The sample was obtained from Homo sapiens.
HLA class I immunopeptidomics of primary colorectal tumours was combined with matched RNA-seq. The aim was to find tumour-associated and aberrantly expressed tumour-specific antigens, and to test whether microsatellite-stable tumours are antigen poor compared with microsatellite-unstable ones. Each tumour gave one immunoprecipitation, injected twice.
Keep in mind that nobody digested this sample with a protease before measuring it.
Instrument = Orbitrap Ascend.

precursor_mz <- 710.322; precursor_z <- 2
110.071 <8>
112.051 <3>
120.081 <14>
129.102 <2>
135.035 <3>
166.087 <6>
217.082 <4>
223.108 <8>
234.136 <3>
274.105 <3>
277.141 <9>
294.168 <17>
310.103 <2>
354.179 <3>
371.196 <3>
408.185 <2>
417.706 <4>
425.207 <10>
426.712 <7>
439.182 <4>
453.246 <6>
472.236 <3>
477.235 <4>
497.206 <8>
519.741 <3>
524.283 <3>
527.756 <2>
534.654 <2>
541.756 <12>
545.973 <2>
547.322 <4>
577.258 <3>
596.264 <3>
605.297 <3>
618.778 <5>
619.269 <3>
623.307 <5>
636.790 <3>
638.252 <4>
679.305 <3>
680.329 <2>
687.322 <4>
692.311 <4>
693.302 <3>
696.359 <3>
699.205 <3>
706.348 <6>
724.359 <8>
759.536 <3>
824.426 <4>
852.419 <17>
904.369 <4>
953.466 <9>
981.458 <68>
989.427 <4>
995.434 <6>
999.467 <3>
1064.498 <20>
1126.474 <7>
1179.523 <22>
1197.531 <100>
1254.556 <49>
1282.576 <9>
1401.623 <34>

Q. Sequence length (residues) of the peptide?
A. Peptide length = 12 residues.

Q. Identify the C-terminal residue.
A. Phenylalanine [F].

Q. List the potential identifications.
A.
* HRMPTTQETDGF (prob. 0.99)

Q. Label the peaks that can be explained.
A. 110.07: imm. H, 120.08: imm. F, 166.09: y(1), 217.08: internal TD, 223.11: y(2), 274.11: internal TDG, 277.14: b(2)-17, 294.17: b(2), 408.19: b(3)-17, 417.71: b(7)-18^2+, 425.21: b(3), 426.71: b(7)^2+, 439.18: y(4), 541.76: b(9)^2+, 605.30: b(5)-18, 618.78: b(11)-18^2+, 619.27: b(11)-17^2+, 623.31: b(5), 696.36: a(6), 706.35: b(6)-18, 724.36: b(6), 824.43: a(7), 852.42: b(7), 953.47: a(8), 981.46: b(8), 995.43: y(9), 1064.50: b(9)-18, 1126.47: y(10), 1179.52: b(10)-18, 1197.53: b(10), 1254.56: b(11), 1282.58: y(11)

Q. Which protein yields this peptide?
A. SWI/SNF-related matrix-associated actin-dependent regulator of chromatin subfamily D member 2 (SMARCD2, Q92925), residues 275 to 286.